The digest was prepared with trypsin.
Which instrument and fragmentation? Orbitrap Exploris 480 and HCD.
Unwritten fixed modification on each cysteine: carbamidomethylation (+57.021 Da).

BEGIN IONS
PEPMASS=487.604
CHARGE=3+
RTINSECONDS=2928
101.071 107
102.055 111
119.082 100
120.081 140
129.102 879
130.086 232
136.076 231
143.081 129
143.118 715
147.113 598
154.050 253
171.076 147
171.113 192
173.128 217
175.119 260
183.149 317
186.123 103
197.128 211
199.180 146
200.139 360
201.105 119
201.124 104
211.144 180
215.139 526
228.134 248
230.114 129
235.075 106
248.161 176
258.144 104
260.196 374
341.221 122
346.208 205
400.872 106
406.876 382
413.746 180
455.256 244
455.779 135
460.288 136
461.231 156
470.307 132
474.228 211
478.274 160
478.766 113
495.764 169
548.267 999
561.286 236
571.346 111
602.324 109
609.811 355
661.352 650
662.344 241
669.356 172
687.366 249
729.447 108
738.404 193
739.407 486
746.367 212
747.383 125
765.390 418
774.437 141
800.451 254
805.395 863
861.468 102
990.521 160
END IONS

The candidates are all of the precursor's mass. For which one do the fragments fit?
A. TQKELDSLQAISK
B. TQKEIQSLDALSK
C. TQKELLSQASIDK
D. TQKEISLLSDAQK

Which one? D, TQKEISLLSDAQK. Matches among the b and y ions: 3 for A, 3 for B, 5 for C and 10 for D.

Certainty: 99%
Assigned peaks: y5 (548.267) | y1-18 (129.102) | y6 (661.352) | y1 (147.113) | b7 (800.451) | b6 (687.366) | y1-17 (130.086) | y3 (346.208) | b6-18 (669.356) | y4 (461.231) | y7 (774.437) | b2 (230.114) | Imm-E (102.055) | Imm-Q (101.071) | y2-17 (258.144) | y8 (861.468)